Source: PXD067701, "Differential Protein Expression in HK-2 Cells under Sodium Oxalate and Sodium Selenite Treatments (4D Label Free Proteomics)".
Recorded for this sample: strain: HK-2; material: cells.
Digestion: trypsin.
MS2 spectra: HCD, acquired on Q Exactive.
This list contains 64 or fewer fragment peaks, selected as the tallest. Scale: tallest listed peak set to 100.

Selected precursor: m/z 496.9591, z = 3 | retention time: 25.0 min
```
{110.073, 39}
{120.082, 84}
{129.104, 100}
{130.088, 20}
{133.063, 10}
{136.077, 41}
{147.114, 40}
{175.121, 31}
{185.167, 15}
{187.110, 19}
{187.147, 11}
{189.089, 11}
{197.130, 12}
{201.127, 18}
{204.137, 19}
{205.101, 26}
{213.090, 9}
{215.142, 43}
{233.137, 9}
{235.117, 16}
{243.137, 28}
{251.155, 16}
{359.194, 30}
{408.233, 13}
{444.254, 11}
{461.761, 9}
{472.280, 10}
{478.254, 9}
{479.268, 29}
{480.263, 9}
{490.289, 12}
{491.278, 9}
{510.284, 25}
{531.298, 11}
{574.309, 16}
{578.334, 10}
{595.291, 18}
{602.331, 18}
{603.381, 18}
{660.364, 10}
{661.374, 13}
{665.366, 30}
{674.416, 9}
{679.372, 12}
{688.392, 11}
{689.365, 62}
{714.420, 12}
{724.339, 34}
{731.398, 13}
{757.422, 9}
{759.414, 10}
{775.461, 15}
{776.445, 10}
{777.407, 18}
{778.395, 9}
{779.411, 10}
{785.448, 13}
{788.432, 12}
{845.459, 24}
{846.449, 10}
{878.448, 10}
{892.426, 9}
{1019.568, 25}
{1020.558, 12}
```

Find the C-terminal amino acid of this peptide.
K (lysine).

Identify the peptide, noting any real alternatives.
{"LEVKPHALELPDK": "99%"}

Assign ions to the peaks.
m/z 110.07: imm H
m/z 129.10: y1-H2O
m/z 130.09: y1-NH3
m/z 147.11: y1
m/z 215.14: a2
m/z 243.14: b2
m/z 359.19: y3
m/z 461.76: y8²⁺
m/z 472.28: y4
m/z 491.28: prec-NH3³⁺
m/z 510.28: y9²⁺
m/z 661.37: int PHALEL
m/z 679.37: y12-H2O²⁺
m/z 688.39: y12²⁺
m/z 714.42: y6
m/z 775.46: b7
m/z 785.45: y7
m/z 1019.57: y9

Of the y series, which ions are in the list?
y1, y3, y4, y6, y7, y8, y9 and y12.